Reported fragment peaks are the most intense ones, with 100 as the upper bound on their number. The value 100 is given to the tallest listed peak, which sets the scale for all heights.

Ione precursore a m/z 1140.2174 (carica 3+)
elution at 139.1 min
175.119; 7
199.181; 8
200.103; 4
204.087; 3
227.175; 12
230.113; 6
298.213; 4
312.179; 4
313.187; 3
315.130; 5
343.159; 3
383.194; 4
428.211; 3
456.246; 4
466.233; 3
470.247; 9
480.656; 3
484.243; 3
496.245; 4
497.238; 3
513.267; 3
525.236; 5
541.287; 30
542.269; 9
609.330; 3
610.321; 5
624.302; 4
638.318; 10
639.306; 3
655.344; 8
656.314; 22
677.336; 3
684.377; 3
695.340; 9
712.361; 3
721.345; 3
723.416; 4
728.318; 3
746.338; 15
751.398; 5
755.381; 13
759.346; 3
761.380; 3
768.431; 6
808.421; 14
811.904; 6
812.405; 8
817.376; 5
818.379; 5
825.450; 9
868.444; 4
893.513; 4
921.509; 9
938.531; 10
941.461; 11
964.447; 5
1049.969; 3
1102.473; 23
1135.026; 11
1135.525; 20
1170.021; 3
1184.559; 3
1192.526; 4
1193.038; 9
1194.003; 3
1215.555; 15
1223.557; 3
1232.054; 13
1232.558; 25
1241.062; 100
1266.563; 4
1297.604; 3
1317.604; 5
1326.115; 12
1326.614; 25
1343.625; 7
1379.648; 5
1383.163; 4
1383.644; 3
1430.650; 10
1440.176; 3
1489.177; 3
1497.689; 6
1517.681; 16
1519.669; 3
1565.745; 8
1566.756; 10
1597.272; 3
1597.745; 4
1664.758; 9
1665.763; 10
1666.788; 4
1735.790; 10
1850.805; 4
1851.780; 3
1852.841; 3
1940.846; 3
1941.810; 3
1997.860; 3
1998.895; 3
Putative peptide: ILAQDNLGLPN[+0.9840]GLTFDAFSSQLC[+58.0055]WVDAGTHR - 90%
Annotation: {"y1": 175.119, "a2": 199.181, "int. AQ": 200.103, "b2": 227.175, "int. AGT": 230.113, "b3": 298.213, "y2": 312.179, "int. LAQ": 313.187, "int. AQD": 315.130, "int. DNL": 343.159, "int. GLPN[+0.9840]": 383.194, "int. LAQD": 428.211, "y4": 470.247, "int. PN[+0.9840]GLT": 484.243, "b6-NH3": 638.318, "b6": 655.344, "y6": 656.314, "b7-NH3": 751.398, "y7": 755.381, "y13²⁺": 759.346, "b7": 768.431, "b8-NH3": 808.421, "b8": 825.450, "b9-NH3": 921.509, "b9": 938.531, "y8": 941.461, "y18²⁺": 1049.969, "y9": 1102.473, "y20²⁺": 1135.026, "y20²⁺ isotope": 1135.525, "y21²⁺": 1192.526, "y21²⁺ isotope": 1193.038, "y10": 1215.555, "y22-H2O²⁺": 1232.054, "y22-NH3²⁺": 1232.558, "y22²⁺": 1241.062, "y23²⁺": 1297.604, "y24-NH3²⁺": 1317.604, "y24²⁺": 1326.115, "y24²⁺ isotope": 1326.614, "y11": 1343.625, "y12": 1430.650, "y13": 1517.681, "y14": 1664.758, "y14 isotope": 1665.763, "y14 2nd isotope": 1666.788, "y15": 1735.790, "y16": 1850.805, "y16 isotope": 1851.780, "y17": 1997.860, "y17 isotope": 1998.895}

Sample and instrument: The sample material stems from Mus musculus. Experimental condition: material: placental extracellular vesicles; time: embryonic day 10.5; extract: size exclusion chromatography EVs, gel band. Enzymatic digestion was performed using trypsin. Measurements were performed with Orbitrap Fusion as the instrument.